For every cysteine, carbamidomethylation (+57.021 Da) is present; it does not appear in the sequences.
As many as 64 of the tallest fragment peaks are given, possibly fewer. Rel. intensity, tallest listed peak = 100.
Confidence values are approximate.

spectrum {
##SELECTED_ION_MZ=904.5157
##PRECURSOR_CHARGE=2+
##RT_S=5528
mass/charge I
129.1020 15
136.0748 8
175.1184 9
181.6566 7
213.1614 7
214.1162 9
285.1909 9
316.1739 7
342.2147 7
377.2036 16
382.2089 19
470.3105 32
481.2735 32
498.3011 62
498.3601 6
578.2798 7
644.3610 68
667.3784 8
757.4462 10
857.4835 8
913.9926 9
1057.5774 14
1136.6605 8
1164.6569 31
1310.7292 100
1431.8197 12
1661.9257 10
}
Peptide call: KGVNVPGVSVNLPGITEK
Estimated confidence: probable
Modifications: none | Formula: C80H138N22O25 | Source protein: Pyruvate kinase (BATR1942_12375, A0ABM5M011) | Residues: 156-173 | Organism: Bacillus atrophaeus | Order taken from the database: K1-V3, N4-V5, P6-V8, S9-N11, P13-I15, T16-E17
Ion assignments: 377.2036: y3 | 644.3610: y6 | 757.4462: y7 | 1057.5774: y10 | 1310.7292: y13 | 285.1909: b3 | 498.3011: b5 | 1164.6569: b12 | 1431.8197: b15 | 1661.9257: b17 | 129.1020: y1-H2O | 382.2089: b4-NH3 | 481.2735: b5-NH3 | 470.3105: a5 | 214.1162: VN internal

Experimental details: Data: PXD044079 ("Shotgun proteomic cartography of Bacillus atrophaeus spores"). Organism of origin: Bacillus atrophaeus ATCC 9372. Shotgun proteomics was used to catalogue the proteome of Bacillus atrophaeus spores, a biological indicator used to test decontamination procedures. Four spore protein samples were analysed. Recorded for this sample: strain: ATCC 9372; material: spores; extract: SDS-PAGE single band, trypsin digest. The proteins were cleaved with trypsin. Spectra were acquired on Q Exactive HF.